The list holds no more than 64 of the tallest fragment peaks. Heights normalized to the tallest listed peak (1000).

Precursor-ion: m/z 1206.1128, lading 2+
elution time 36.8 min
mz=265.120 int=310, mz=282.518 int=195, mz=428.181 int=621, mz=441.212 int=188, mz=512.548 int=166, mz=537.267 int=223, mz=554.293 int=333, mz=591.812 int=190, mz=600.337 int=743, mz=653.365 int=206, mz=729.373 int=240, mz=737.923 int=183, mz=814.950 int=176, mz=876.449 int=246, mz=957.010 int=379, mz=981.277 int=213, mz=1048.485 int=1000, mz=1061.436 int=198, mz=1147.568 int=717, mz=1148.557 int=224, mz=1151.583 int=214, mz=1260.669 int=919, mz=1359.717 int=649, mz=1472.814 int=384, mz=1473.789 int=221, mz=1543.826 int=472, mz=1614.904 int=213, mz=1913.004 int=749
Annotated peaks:
| m/z | ion |
|---|---|
| 600.34 | y5 |
| 729.37 | y6 +E |
| 876.45 | y7 +F |
| 1048.49 | y9 +GD |
| 1147.57 | y10 +V |
| 1260.67 | y11 +I |
| 1359.72 | y12 +V |
| 1472.81 | y13 +L |
| 1543.83 | y14 +A |
| 1614.90 | y15 +A |
| 1913.00 | y18 +PSN |
| 957.01 | y18++ |
| 265.12 | b2 +TY |
| 428.18 | b3 +Y |
| 1151.58 | b11 |
| 441.21 | internal PSNAA |
| 554.29 | internal PSNAAL |
ID: TYYAPSNAALVIVGDFEPEQVK [0.99]
Mods: none
Calculated mass: 2410.2056 Da
Precursor mass error: +2.2 ppm
Explained intensity: 79%
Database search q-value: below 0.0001
Protein's organism: Myxococcus xanthus
Observed mass: 2410.211 Da

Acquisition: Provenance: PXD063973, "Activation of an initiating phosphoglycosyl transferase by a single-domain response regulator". The biological source of the sample is Myxococcus xanthus DK 1622. Sample conditions: strain: DK1622 background; material: cells. Proteins were proteolysed with trypsin. Setup: Orbitrap Exploris 480, HCD.